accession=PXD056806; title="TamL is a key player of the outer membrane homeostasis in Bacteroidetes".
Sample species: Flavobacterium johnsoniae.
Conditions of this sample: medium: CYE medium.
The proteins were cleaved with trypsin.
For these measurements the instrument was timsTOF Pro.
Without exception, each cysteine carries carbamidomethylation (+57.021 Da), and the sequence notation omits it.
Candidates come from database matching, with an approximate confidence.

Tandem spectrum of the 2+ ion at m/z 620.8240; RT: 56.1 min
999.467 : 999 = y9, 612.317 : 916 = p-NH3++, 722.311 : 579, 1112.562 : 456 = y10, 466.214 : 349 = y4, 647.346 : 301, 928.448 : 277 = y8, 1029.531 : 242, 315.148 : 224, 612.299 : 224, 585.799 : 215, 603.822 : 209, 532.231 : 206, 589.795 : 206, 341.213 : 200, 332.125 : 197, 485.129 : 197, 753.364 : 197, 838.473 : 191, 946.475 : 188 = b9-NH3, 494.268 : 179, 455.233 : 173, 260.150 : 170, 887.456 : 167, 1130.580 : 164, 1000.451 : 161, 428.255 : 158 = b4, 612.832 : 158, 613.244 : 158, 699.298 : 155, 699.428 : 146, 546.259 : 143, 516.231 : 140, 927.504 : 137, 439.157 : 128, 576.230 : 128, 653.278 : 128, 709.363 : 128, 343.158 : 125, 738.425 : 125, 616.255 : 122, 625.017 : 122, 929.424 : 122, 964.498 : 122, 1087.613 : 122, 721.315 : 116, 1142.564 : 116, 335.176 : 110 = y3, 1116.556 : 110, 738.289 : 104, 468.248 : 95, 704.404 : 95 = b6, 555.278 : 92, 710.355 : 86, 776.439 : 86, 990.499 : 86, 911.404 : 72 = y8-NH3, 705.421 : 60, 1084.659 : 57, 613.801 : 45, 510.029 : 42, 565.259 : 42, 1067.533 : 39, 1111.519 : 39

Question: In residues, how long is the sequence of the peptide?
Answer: Number of residues: 11.

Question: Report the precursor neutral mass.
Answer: It comes to 1239.633 Da, via (m/z − 1.00728) × 2.

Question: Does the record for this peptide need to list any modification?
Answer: No, none to report.

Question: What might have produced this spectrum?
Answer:
  KLADYIAMGMK: 0.99

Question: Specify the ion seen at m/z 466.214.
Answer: The ion y4 accounts for m/z 466.214: the last 4 residues (MGMK), charge 1+.

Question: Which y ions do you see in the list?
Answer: y3, y4, y8, y9 and y10.